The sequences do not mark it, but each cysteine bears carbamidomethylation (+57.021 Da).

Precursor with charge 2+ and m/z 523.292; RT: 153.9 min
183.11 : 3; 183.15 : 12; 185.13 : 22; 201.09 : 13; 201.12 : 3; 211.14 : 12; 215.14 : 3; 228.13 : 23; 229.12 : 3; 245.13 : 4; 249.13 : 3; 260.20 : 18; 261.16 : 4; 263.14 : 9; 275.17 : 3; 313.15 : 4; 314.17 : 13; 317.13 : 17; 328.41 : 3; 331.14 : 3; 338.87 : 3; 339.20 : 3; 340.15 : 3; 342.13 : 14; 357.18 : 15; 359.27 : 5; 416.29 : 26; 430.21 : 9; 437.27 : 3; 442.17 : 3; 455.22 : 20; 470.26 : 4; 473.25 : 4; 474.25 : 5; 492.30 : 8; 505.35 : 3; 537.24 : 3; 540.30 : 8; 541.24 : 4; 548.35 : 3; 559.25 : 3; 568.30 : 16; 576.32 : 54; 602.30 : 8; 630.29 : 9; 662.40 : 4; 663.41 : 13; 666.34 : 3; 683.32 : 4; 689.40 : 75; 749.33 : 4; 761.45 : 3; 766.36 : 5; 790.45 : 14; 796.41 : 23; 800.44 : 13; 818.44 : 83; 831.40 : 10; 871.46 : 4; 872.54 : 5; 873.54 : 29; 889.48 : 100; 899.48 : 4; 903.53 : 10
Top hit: (carb)-LAELCGVLK
Posterior probability: 0.99
Mods: carbamylation on the N-terminus | Chemical formula: C45H80N12O14S | Backbone bonds with an ion: 7 of 8 | Source protein: Importin-4 (IPO4, Q8TEX9) | Protein positions: 793-801 | Neutral mass: 1044.569 Da
Explained peaks:
183.11 : 3 ?; 183.15 : 12 ?; 185.13 : 22 ?; 201.09 : 13 internal AE; 201.12 : 3 ?; 211.14 : 12 ?; 215.14 : 3 ?; 228.13 : 23 b2; 229.12 : 3 ?; 245.13 : 4 ?; 249.13 : 3 ?; 260.20 : 18 y2; 261.16 : 4 ?; 263.14 : 9 ?; 275.17 : 3 ?; 313.15 : 4 ?; 314.17 : 13 internal AEL; 317.13 : 17 internal CGV; 328.41 : 3 ?; 331.14 : 3 internal LCG; 338.87 : 3 ?; 339.20 : 3 ?; 340.15 : 3 ?; 342.13 : 14 ?; 357.18 : 15 b3; 359.27 : 5 y3; 416.29 : 26 y4; 430.21 : 9 internal LCGV; 437.27 : 3 ?; 442.17 : 3 ?; 455.22 : 20 ?; 470.26 : 4 b4; 473.25 : 4 ?; 474.25 : 5 ?; 492.30 : 8 ?; 505.35 : 3 ?; 537.24 : 3 ?; 540.30 : 8 ?; 541.24 : 4 ?; 548.35 : 3 ?; 559.25 : 3 ?; 568.30 : 16 ?; 576.32 : 54 y5; 602.30 : 8 a5; 630.29 : 9 b5; 662.40 : 4 ?; 663.41 : 13 ?; 666.34 : 3 ?; 683.32 : 4 ?; 689.40 : 75 y6; 749.33 : 4 ?; 761.45 : 3 ?; 766.36 : 5 ?; 790.45 : 14 ?; 796.41 : 23 ?; 800.44 : 13 y7-H2O; 818.44 : 83 y7; 831.40 : 10 ?; 871.46 : 4 y8-H2O; 872.54 : 5 ?; 873.54 : 29 ?; 889.48 : 100 y8; 899.48 : 4 ?; 903.53 : 10 ?

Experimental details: Sample origin: Homo sapiens. Sample conditions: run type: fraction series; material: cell lysate tryptic digest; method: 2D SCX-RP UHPLC-MS/MS, long gradients; fraction: SCX flow-through. The sample was digested using trypsin. Acquired with HCD fragmentation.